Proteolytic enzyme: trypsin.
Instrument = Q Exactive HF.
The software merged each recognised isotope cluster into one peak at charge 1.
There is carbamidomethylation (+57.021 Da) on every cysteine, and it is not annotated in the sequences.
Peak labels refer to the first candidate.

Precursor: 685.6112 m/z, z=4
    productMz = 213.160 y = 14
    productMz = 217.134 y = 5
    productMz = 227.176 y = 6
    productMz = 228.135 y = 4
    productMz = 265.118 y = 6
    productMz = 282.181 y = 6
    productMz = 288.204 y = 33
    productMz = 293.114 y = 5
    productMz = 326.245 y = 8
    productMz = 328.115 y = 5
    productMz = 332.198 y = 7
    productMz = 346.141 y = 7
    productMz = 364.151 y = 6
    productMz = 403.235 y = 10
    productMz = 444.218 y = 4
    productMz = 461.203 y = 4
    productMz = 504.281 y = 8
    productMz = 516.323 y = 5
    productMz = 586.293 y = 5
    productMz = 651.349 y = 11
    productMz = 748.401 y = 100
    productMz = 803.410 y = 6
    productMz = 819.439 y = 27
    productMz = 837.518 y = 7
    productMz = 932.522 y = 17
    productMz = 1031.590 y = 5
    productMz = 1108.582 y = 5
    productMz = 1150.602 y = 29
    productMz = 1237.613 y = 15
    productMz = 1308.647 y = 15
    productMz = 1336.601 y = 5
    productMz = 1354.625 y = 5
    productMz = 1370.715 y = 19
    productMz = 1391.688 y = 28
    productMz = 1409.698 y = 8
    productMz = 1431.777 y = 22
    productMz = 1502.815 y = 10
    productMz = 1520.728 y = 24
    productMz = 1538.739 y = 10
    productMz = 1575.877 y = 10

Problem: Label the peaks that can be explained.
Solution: 213.160 -> int VL; 265.118 -> int YE-CO; 282.181 -> int LAP; 288.204 -> y2; 293.114 -> int YE; 332.198 -> b3; 346.141 -> int YEA-H2O; 364.151 -> int YEA; 403.235 -> b4; 461.203 -> int PFTD; 504.281 -> y4; 516.323 -> b5; 651.349 -> y5; 748.401 -> y6; 819.439 -> y7; 932.522 -> y8; 1031.590 -> y9; 1237.613 -> b11; 1308.647 -> b12; 1391.688 -> b13-H2O; 1409.698 -> b13; 1431.777 -> y13; 1502.815 -> y14; 1520.728 -> b14-H2O; 1538.739 -> b14

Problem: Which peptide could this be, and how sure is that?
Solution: LAFALADKDYEATEVAVLAPFTDLR, probability 0.99